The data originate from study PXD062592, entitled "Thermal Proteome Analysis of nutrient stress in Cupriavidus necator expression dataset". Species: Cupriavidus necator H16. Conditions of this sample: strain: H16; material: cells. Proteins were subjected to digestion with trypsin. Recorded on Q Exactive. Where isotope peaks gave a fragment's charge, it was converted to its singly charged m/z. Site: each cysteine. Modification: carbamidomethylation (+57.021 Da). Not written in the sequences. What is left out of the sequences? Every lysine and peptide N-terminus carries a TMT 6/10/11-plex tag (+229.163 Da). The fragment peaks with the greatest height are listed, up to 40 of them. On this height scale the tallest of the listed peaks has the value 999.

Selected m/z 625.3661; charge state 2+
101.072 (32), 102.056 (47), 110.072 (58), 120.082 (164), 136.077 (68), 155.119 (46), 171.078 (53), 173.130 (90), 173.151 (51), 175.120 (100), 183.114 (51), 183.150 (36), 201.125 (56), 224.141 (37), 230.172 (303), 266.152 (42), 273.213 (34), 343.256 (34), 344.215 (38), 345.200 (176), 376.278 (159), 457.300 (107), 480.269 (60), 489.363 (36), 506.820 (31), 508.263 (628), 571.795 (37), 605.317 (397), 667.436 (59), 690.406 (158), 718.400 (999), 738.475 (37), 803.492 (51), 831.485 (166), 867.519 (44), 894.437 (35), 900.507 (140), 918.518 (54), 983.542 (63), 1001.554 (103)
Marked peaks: 345.20 b1+ +D | 508.26 b2+ +Y | 605.32 b3+ +P | 718.40 b4+ +L | 831.49 b5+ +L | 918.52 b6+ +S | 900.51 b6-H2O+ | 1001.55 b7-H2O+ | 480.27 a2+ | 690.41 a4+ | 803.49 a5+ | 173.13 internal-LS-CO | 183.11 internal-LS-H2O | 201.13 internal-LS | 136.08 immonium Y | 230.17 tag ion
Call: DYPLLSTVL 99%
PTMs: only the fixed ones
Molecular formula: C56[13C]4H97N10[15N]O17
Calculated mass: 1248.7168 Da
Mass error: +0.6 ppm
Share of listed intensity explained: 72%
Bond coverage: 6 of 8
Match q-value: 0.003
Protein match: DUF3318 domain-containing protein (H16_A2822, Q0K7X1)
Protein positions: 89-97
Species: Cupriavidus necator
Precursor neutral mass: 1248.718 Da
Termini: one end was not made by the enzyme